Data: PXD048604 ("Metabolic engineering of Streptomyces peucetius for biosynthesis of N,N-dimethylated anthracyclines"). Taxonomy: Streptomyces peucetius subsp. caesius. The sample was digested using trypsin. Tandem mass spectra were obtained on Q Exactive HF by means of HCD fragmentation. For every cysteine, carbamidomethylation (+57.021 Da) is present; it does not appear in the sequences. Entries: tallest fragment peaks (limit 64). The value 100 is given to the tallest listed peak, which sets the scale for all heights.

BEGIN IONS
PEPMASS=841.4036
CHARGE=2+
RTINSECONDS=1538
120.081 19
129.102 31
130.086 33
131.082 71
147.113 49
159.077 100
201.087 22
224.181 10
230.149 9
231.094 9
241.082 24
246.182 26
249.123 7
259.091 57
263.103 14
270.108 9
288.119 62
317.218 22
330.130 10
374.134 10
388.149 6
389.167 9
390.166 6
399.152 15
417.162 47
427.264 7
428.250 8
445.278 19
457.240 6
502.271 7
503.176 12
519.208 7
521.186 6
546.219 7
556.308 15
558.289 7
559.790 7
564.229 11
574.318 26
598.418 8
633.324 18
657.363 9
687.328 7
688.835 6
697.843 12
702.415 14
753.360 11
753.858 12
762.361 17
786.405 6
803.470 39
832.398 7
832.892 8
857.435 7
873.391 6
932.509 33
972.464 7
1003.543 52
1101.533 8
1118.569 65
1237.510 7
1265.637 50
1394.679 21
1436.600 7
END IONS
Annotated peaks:
y1 +K 147.11
y2 +V 246.18
y3 +A 317.22
y4 +Q 445.28
y5 +E 574.32
y6 +K 702.42
y7 +T 803.47
y8 +E 932.51
y9 +A 1003.54
y9^2 502.27
y10 +D 1118.57
y10^2 559.79
y11 +F 1265.64
y11^2 633.32
y12 +E 1394.68
y12^2 697.84
y13^2 +E 762.36
b2 +SA 159.08
b3 +E 288.12
b4 +E 417.16
b5 +F 564.23
b11 1237.51
y1-H2O 129.10
y1-NH3 130.09
y4-H2O 427.26
y4-NH3 428.25
y5-H2O 556.31
y10-NH3 1101.53
y12-H2O^2 688.84
y13-H2O^2 753.36
y13-NH3^2 753.86
b3-H2O 270.11
b4-H2O 399.15
b5-H2O 546.22
a2 131.08
a4 389.17
precursor-H2O^2 832.40
precursor-NH3^2 832.89
int AE 201.09
int TK 230.15
int EE-H2O 241.08
int EE 259.09
int FD 263.10
int AEE 330.13
int KEQA 457.24
int EEFD 521.19
immonium F 120.08
Peptide matches:
1. SAEEFDAETKEQAVK (0.99)
Precursor error: +5.0 ppm
Bond coverage: 13 of 14
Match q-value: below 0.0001
Precursor neutral mass: 1680.793 Da
Order not fixed by the main ion series: S1-A2